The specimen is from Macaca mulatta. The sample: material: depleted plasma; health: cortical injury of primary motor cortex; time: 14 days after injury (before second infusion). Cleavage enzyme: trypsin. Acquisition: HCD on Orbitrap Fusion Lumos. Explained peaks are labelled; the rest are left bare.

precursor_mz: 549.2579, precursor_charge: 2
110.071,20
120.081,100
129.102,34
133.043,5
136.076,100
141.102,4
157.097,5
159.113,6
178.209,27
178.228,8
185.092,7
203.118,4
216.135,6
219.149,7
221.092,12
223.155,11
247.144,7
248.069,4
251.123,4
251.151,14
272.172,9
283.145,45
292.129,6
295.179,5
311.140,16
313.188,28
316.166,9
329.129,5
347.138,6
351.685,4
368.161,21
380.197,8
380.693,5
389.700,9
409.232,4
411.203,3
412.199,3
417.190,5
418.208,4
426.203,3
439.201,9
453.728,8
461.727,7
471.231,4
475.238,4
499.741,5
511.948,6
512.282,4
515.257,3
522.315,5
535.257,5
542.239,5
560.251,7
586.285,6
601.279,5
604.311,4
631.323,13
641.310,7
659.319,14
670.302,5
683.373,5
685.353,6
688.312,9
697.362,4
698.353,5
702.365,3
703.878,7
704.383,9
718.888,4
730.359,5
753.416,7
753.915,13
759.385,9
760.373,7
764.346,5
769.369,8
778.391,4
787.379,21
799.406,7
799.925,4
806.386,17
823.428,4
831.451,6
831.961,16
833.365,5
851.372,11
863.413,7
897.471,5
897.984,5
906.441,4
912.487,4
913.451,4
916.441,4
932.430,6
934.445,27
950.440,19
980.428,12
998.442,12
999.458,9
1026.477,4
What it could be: unknown